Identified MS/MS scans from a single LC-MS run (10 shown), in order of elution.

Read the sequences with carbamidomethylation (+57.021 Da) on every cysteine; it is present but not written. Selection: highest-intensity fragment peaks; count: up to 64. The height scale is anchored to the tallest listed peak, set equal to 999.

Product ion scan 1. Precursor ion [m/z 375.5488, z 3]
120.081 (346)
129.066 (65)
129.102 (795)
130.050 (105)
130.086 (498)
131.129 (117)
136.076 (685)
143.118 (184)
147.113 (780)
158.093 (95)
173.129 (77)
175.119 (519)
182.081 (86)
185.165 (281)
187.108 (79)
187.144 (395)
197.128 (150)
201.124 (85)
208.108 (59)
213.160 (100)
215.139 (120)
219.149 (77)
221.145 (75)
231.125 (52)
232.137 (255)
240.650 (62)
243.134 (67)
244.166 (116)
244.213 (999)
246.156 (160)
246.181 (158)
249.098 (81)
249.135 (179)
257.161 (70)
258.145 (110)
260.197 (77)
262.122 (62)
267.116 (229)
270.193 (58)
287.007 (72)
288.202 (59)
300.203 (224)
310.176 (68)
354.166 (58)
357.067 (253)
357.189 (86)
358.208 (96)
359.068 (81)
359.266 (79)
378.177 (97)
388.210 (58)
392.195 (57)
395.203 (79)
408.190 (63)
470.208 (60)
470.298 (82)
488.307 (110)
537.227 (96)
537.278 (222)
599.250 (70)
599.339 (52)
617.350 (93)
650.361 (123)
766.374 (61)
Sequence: KHEIEELVK, 0.99
Calculated monoisotopic mass: 1123.6237 Da; Explained intensity: 28%; Bonds covered: 6 of 8; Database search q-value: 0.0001; Protein match: DNA double-strand break repair Rad50 ATPase (EHI_022130, C4MAT9); Observed mass: 1123.625 Da; Order not shown by the fragments: K1-E3
Annotation:
mz,ion
147.113,y1
246.181,y2
359.266,y3
488.307,y4
617.350,y5
395.203,b3
766.374,b6
129.102,y1-H2O
130.086,y1-NH3
470.298,y4-H2O
599.339,y5-H2O
249.135,b2-NH3
378.177,b3-NH3

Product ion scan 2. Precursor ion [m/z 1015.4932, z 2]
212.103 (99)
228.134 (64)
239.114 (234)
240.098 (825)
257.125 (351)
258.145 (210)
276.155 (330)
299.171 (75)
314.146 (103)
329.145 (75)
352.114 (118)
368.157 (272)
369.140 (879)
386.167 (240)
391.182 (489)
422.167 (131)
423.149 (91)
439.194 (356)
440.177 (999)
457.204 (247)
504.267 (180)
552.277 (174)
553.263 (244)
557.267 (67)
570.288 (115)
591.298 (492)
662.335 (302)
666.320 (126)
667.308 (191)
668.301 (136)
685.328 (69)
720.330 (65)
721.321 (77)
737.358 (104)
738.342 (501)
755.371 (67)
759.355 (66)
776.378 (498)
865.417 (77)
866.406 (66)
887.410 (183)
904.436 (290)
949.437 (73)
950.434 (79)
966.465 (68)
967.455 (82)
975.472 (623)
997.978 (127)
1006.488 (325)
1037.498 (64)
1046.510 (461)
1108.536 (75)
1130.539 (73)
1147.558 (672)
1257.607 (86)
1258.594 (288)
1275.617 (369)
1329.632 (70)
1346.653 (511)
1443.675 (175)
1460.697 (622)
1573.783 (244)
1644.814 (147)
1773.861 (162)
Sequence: QQEALNAQTAAQNASIDEK, 0.99
Calculated monoisotopic mass: 2028.9712 Da; Explained intensity: 93%; Bonds covered: 16 of 18; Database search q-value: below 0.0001; Protein match: Uncharacterized protein (EHI_083620, C4M946); Observed mass: 2028.972 Da; Order not shown by the fragments: E18-K19
Annotation:
mz,ion
276.155,y2
391.182,y3
504.267,y4
591.298,y5
662.335,y6
776.378,y7
904.436,y8
975.472,y9
1046.510,y10
1147.558,y11
1275.617,y12
1346.653,y13
1460.697,y14
1573.783,y15
1644.814,y16
1773.861,y17
257.125,b2
386.167,b3
457.204,b4
570.288,b5
755.371,b7
258.145,y2-H2O
759.355,y7-NH3
887.410,y8-NH3
1130.539,y11-NH3
1257.607,y12-H2O
1258.594,y12-NH3
1329.632,y13-NH3
1443.675,y14-NH3
239.114,b2-H2O
240.098,b2-NH3
368.157,b3-H2O
369.140,b3-NH3
439.194,b4-H2O
440.177,b4-NH3
552.277,b5-H2O
553.263,b5-NH3
666.320,b6-H2O
667.308,b6-NH3
737.358,b7-H2O
738.342,b7-NH3
865.417,b8-H2O
866.406,b8-NH3
966.465,b9-H2O
967.455,b9-NH3
1037.498,b10-H2O
1108.536,b11-H2O
1006.488,prec-H2O^2
228.134,int. LN
299.171,int. ALN
314.146,int. NAQ
329.145,int. QEA

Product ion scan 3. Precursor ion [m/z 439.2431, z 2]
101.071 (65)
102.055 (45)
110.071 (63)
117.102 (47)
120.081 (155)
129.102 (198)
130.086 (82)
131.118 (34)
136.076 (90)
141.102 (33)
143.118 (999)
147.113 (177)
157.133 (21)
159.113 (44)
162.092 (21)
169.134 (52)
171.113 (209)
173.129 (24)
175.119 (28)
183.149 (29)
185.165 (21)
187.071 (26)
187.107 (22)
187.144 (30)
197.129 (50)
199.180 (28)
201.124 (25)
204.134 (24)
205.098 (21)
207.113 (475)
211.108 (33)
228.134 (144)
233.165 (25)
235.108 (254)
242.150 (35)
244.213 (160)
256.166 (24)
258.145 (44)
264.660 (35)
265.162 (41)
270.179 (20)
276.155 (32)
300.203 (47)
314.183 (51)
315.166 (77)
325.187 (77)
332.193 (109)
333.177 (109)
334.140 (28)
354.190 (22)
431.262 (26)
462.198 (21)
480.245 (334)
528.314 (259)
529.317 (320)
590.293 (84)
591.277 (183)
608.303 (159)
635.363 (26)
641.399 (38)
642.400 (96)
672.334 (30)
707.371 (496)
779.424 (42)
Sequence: GIVQFGEK, 0.99
Calculated monoisotopic mass: 876.4705 Da; Explained intensity: 56%; Bonds covered: 6 of 7; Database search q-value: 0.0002; Protein match: PH domain containing protein (EHI_192960, B1N4D4); Observed mass: 876.472 Da; Order not shown by the fragments: G1-I2
Annotation:
mz,ion
147.113,y1
276.155,y2
333.177,y3
480.245,y4
608.303,y5
707.371,y6
354.190,y6^2
171.113,b2
270.179,b3
129.102,y1-H2O
130.086,y1-NH3
258.145,y2-H2O
315.166,y3-H2O
590.293,y5-H2O
591.277,y5-NH3
143.118,a2
187.071,int. GE
205.098,int. FG
228.134,int. VQ
334.140,int. FGE
462.198,int. QFGE
101.071,immonium Q
102.055,immonium E
120.081,immonium F

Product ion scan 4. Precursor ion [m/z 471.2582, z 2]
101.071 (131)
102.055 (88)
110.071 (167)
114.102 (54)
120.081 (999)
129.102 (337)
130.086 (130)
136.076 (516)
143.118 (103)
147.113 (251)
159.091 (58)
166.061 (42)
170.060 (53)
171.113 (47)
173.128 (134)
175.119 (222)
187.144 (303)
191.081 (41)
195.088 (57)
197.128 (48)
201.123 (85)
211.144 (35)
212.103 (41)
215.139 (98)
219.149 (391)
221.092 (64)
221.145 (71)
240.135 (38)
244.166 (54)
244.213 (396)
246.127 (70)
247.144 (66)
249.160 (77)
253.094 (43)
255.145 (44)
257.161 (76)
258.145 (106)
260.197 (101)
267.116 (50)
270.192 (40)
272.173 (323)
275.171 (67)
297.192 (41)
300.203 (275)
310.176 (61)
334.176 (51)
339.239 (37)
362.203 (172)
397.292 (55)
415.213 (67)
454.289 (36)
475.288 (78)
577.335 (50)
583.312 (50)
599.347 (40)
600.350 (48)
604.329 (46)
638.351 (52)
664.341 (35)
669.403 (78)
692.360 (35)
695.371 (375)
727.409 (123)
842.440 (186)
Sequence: VFGYLSQK, 0.99
Calculated monoisotopic mass: 940.5018 Da; Explained intensity: 53%; Bonds covered: 7 of 7; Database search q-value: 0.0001; Protein match: Leucine rich repeat protein (EHI_042890, C4M657); Observed mass: 940.502 Da; Order not shown by the fragments: none
Annotation:
mz,ion
147.113,y1
275.171,y2
362.203,y3
475.288,y4
638.351,y5
695.371,y6
842.440,y7
247.144,b2
129.102,y1-H2O
130.086,y1-NH3
257.161,y2-H2O
258.145,y2-NH3
219.149,a2
173.128,int. LS-CO
201.123,int. LS
221.092,int. GY
334.176,int. GYL
101.071,immonium Q
120.081,immonium F
136.076,immonium Y

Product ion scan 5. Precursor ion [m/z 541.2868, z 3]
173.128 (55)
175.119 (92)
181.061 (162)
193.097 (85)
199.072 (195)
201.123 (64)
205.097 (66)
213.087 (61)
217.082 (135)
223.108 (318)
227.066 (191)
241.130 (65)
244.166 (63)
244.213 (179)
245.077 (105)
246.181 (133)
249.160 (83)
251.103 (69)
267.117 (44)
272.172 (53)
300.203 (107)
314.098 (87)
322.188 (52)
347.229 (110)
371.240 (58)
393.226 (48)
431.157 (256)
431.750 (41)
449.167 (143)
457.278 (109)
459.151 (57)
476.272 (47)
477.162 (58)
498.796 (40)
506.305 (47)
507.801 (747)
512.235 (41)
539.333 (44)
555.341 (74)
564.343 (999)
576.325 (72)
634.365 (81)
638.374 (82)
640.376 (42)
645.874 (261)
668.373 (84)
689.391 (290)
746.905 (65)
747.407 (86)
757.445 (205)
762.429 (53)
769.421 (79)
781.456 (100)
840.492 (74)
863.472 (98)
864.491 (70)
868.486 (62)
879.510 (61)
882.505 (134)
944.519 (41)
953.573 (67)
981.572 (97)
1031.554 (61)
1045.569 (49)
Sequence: EDSYLTRPAIETVK, 0.99
Calculated monoisotopic mass: 1620.8359 Da; Explained intensity: 57%; Bonds covered: 10 of 13; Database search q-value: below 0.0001; Observed mass: 1620.839 Da; Order not shown by the fragments: P8-I10, V13-K14
Annotation:
mz,ion
246.181,y2
347.229,y3
476.272,y4
757.445,y7
457.278,y8^2
507.801,y9^2
564.343,y10^2
645.874,y11^2
689.391,y12^2
746.905,y13^2
245.077,b2
322.188,y6-NH3^2
498.796,y9-H2O^2
555.341,y10-H2O^2
227.066,b2-H2O
314.098,b3-H2O
477.162,b4-H2O
217.082,a2
173.128,int. TV-CO
201.123,int. TV
223.108,int. SY-CO
251.103,int. SY
371.240,int. LTR
747.407,y13^2+i

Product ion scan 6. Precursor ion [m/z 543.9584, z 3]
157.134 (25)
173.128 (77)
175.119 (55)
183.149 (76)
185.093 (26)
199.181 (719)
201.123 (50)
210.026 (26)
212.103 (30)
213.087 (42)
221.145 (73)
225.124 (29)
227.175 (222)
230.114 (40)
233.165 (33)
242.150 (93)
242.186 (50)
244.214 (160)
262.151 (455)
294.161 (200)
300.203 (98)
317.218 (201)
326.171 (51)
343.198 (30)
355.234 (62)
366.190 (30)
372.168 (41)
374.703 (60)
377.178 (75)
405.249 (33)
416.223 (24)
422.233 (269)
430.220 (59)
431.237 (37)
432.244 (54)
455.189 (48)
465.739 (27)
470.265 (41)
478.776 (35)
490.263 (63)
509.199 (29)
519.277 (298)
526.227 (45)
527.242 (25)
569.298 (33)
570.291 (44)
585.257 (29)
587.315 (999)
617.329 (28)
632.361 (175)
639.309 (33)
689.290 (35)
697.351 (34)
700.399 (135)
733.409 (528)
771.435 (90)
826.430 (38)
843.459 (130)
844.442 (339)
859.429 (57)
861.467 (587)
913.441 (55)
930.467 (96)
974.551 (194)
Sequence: LKYPDNQALPIDSR, 0.99
Calculated monoisotopic mass: 1628.8522 Da; Explained intensity: 35%; Bonds covered: 11 of 13; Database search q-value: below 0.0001; Protein match: phosphatidylinositol 3-kinase (EHI_095130, C4M4S6); Observed mass: 1628.853 Da; Order not shown by the fragments: L1-K2, P4-D5
Annotation:
mz,ion
175.119,y1
262.151,y2
377.178,y3
490.263,y4
587.315,y5
294.161,y5^2
700.399,y6
771.435,y7
242.186,b2
405.249,b3
617.329,b5
366.190,b6^2
859.429,b7
430.220,b7^2
930.467,b8
465.739,b8^2
569.298,y5-H2O
570.291,y5-NH3
913.441,b8-NH3
326.171,int. PID
455.189,int. PDNQ
526.227,int. PDNQA
639.309,int. PDNQAL
Likely interfering peptide: ILQTISDGIK [z=2] - b2 227.175, y3 317.218, b3 355.234, y4 432.244, y5 519.277, y6 632.361, y7 733.409, y8 861.467, y9 974.551

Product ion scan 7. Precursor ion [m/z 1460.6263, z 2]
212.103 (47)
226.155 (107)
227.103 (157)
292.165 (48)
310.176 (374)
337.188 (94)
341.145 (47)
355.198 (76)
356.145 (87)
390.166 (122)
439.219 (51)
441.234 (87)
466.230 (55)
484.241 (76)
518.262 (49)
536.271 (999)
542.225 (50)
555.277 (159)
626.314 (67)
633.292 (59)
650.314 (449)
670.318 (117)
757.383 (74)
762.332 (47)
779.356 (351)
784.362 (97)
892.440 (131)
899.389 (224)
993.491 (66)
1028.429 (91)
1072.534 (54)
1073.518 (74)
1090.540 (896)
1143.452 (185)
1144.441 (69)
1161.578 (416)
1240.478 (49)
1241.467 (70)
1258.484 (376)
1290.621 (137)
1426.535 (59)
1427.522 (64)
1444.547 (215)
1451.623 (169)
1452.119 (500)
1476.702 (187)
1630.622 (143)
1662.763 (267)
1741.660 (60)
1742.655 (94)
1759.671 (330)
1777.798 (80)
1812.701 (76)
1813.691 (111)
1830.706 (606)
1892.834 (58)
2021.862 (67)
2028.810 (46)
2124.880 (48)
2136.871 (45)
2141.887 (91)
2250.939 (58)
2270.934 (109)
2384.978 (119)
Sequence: KPEEWNDEDDGEWEAPTIENPEYK, 0.99
Calculated monoisotopic mass: 2919.2359 Da; Explained intensity: 97%; Bonds covered: 20 of 23; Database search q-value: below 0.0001; Protein match: Calreticulin (CRT, P83003); Observed mass: 2919.238 Da; Order not shown by the fragments: K1-P2, G11-E12, Y23-K24
Annotation:
mz,ion
310.176,y2
439.219,y3
536.271,y4
650.314,y5
779.356,y6
892.440,y7
993.491,y8
1090.540,y9
1161.578,y10
1290.621,y11
1476.702,y12
1662.763,y14
1777.798,y15
2021.862,y17
2136.871,y18
2250.939,y19
226.155,b2
355.198,b3
484.241,b4
670.318,b5
784.362,b6
899.389,b7
1028.429,b8
1143.452,b9
1258.484,b10
1444.547,b12
1630.622,b13
1759.671,b14
1830.706,b15
2028.810,b17
2141.887,b18
2270.934,b19
2384.978,b20
292.165,y2-H2O
518.262,y4-H2O
633.292,y5-NH3
762.332,y6-NH3
1072.534,y9-H2O
1073.518,y9-NH3
337.188,b3-H2O
466.230,b4-H2O
1240.478,b10-H2O
1241.467,b10-NH3
1426.535,b12-H2O
1427.522,b12-NH3
1741.660,b14-H2O
1742.655,b14-NH3
1812.701,b15-H2O
1813.691,b15-NH3
2124.880,b18-NH3
1451.623,prec-H2O^2
1452.119,prec-NH3^2
212.103,int. NP
227.103,int. PE
341.145,int. ENP
356.145,int. PEE
390.166,int. PEY
441.234,int. PTIE
542.225,int. PEEW
555.277,int. PTIEN

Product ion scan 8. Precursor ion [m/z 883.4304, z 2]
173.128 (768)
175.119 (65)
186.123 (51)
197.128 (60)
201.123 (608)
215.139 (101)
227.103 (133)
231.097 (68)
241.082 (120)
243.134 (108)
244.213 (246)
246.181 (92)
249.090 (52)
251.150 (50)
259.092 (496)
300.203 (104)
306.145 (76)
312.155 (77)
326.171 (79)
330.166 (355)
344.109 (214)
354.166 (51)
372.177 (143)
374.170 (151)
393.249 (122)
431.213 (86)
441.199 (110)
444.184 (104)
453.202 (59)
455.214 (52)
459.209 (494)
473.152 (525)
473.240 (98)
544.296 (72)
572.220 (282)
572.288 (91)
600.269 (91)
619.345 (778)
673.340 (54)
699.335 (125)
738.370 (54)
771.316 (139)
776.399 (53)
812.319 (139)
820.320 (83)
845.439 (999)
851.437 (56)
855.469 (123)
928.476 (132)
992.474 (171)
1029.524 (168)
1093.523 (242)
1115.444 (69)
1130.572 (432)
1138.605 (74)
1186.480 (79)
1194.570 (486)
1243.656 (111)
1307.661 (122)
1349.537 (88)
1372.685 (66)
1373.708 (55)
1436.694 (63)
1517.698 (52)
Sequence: SLEEITTM(ox)PEPEFVK, 0.99
Calculated monoisotopic mass: 1764.8492 Da; Explained intensity: 74%; Bonds covered: 10 of 14; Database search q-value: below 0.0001; Protein match: 40S ribosomal protein S15, putative (EHI_046690, C4M7A5); Observed mass: 1764.846 Da; Order not shown by the fragments: S1-L2, P9-E10, P11-E12, V14-K15
Annotation:
mz,ion
246.181,y2
393.249,y3
619.345,y5
845.439,y7
992.474,y8
1093.523,y9
1194.570,y10
1307.661,y11
1436.694,y12
201.123,b2
330.166,b3
459.209,b4
572.288,b5
673.340,b6
928.476,y8-CH4SO
1029.524,y9-CH4SO
1130.572,y10-CH4SO
1243.656,y11-CH4SO
312.155,b3-H2O
441.199,b4-H2O
173.128,a2
431.213,a4
544.296,a5
851.437,prec-CH4SO^2
197.128,int. IT-H2O
215.139,int. IT
227.103,int. PE
231.097,int. EE-CO
241.082,int. EE-H2O
243.134,int. LE
249.090,int. TM(ox)
259.092,int. EE
354.166,int. LEE-H2O
372.177,int. LEE
374.170,int. PEF
473.240,int. PEFV
600.269,int. PEPEF
699.335,int. PEPEFV

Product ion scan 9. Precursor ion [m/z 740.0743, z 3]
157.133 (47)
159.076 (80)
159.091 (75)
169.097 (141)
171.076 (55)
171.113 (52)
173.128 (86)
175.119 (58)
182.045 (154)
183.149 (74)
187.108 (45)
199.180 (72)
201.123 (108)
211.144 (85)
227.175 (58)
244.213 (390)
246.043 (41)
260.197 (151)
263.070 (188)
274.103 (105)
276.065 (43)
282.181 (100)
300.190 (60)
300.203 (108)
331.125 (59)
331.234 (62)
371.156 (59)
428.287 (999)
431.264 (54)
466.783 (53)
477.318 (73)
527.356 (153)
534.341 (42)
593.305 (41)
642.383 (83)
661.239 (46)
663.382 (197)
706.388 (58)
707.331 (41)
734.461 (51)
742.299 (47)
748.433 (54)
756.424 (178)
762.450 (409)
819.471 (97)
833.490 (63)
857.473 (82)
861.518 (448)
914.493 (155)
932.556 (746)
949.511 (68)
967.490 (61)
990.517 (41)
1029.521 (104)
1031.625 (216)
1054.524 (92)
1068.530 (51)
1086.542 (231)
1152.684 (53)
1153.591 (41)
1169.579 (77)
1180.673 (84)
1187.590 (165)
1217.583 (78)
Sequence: LILHGEVVAVTGDGTNDVPALK, 0.99
Calculated monoisotopic mass: 2217.2005 Da; Explained intensity: 70%; Bonds covered: 18 of 21; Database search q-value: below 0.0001; Protein match: Calcium-transporting ATPase (EHI_030830, C4M1F1); Observed mass: 2217.201 Da; Order not shown by the fragments: L3-H4, L21-K22
Annotation:
mz,ion
260.197,y2
331.234,y3
428.287,y4
527.356,y5
642.383,y6
756.424,y7
857.473,y8
914.493,y9
1029.521,y10
1086.542,y11
1187.590,y12
227.175,b2
477.318,b4
534.341,b5
663.382,b6
762.450,b7
861.518,b8
431.264,b8^2
932.556,b9
466.783,b9^2
1031.625,b10
1068.530,y11-H2O
1169.579,y12-H2O
199.180,a2
734.461,a7
159.076,int. TG
169.097,int. PA
171.113,int. VA
173.128,int. VT-CO
201.123,int. VT
274.103,int. TGD
282.181,int. PAL
331.125,int. TND

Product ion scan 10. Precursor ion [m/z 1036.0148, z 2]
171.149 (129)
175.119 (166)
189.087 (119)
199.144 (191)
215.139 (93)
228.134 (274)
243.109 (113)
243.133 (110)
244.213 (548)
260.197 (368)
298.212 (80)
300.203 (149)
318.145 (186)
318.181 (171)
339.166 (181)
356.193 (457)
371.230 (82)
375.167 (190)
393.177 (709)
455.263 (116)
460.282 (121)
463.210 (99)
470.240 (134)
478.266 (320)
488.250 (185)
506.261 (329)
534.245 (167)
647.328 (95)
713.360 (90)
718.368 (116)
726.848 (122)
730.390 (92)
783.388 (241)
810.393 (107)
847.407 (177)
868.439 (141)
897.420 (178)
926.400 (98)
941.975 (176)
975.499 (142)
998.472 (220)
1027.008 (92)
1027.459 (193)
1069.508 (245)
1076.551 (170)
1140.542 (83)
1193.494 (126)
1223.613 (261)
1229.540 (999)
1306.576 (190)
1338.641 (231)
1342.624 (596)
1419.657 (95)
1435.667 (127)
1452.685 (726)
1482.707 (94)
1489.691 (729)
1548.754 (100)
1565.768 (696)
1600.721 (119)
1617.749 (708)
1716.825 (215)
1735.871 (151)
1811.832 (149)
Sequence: STFGIINDFTKEEEAEIK, 0.99
Calculated monoisotopic mass: 2070.0157 Da; Explained intensity: 49%; Bonds covered: 13 of 17; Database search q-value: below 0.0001; Protein match: Glycoprotein FP21, putative (EHI_065310, B1N401); Observed mass: 2070.015 Da; Order not shown by the fragments: S1-T2, E14-E16, I17-K18
Annotation:
mz,ion
260.197,y2
718.368,y6
847.407,y7
975.499,y8
1076.551,y9
1223.613,y10
1338.641,y11
1452.685,y12
726.848,y12^2
1565.768,y13
783.388,y13^2
1735.871,y15
868.439,y15^2
941.975,y16^2
189.087,b2
393.177,b4
506.261,b5
1482.707,b13
1811.832,b16
371.230,y3-H2O
1435.667,y12-NH3
1548.754,y13-NH3
318.145,b3-H2O
375.167,b4-H2O
488.250,b5-H2O
897.420,b16-H2O^2
478.266,a5
1027.008,prec-H2O^2
215.139,int. EI-CO
228.134,int. IN
243.133,int. EI
318.181,int. FGI

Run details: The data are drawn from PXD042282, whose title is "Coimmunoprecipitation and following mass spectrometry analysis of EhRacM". The sample material stems from Entamoeba histolytica HM-1:IMSS. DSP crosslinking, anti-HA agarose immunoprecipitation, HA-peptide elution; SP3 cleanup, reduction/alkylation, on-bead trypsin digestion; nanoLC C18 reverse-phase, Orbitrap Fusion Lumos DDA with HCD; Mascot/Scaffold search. Conditions of this sample: strain: HM-1:IMSS; material: trophozoites; genotype: empty vector (pEhEx-HA mock); treatment: DSP crosslinking; medium: BIS medium; extract: anti-HA co-immunoprecipitation eluate. Digest: trypsin. Spectrometer: Orbitrap Fusion Lumos.